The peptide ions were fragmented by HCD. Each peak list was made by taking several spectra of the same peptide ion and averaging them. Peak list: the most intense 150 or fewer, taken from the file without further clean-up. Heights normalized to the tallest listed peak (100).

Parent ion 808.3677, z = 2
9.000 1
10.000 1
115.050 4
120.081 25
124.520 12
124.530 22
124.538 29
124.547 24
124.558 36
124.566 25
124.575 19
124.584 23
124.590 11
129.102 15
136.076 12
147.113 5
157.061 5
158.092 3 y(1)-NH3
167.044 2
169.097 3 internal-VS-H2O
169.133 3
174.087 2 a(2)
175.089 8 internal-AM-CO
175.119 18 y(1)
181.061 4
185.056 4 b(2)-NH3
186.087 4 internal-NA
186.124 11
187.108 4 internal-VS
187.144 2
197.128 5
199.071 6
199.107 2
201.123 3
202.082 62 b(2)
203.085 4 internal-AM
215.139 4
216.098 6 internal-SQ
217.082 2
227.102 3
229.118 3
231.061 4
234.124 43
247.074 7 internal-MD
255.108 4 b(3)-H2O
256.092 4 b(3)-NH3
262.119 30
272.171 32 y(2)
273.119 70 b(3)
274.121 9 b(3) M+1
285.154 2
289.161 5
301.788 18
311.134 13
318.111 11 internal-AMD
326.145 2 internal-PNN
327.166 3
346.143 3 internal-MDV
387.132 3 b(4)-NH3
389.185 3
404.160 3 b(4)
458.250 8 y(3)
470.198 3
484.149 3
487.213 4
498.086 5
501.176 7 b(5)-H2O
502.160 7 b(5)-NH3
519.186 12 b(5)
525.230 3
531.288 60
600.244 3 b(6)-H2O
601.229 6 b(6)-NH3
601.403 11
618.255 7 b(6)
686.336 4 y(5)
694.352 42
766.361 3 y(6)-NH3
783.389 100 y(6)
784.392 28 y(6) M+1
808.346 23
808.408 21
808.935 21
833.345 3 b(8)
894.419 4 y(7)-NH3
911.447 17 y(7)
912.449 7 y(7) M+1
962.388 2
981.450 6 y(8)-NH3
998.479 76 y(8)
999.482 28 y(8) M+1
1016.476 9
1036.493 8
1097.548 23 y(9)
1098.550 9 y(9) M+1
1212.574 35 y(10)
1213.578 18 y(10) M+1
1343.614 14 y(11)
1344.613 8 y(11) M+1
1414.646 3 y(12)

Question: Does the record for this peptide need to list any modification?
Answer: None to report.

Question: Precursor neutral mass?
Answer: In daltons, 1614.721, from (m/z − 1.00728) × 2.

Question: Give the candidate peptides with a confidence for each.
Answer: SNAMDVSQPNNWPR
Probability: 99%
Runners-up: -

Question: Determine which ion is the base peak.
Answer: The ion observed at m/z 783.389 is y(6). It represents the last 6 residues (PNNWPR), charge 1+.

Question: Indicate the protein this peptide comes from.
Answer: Threonine synthase (thrC, P00934), residues 298 to 311.